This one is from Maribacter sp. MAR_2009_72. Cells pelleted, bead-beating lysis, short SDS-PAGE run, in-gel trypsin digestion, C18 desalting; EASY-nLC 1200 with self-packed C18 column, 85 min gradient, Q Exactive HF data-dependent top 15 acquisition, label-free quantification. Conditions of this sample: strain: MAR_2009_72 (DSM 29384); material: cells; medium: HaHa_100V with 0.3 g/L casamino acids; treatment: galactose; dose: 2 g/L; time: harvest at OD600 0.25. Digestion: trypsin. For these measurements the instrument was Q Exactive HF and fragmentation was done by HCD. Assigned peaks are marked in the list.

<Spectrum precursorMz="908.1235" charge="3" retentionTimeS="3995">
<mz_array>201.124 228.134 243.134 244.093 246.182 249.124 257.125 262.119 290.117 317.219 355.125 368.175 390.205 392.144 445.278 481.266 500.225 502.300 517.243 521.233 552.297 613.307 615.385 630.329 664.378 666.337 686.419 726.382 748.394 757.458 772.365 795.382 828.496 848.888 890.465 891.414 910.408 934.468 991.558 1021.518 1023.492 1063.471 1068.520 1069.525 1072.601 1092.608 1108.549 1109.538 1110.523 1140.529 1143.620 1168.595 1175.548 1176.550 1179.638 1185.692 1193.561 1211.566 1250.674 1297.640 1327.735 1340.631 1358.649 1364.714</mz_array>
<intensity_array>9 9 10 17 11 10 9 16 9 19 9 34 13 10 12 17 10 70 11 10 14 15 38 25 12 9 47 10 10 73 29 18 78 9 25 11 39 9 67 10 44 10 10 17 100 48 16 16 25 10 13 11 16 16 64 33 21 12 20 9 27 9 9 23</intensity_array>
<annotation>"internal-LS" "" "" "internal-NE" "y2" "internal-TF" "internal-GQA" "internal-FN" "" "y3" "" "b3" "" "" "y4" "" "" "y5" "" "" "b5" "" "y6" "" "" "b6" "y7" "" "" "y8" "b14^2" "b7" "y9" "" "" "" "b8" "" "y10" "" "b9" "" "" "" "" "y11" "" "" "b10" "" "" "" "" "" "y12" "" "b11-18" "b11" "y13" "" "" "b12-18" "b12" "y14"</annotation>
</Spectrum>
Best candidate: VMHIANEDLSTFNASTYAAALGQAVK (0.99)
Mods: none
Theoretical neutral mass: 2721.3432 Da
Mass error: +2.0 ppm
Bonds covered: 21 of 25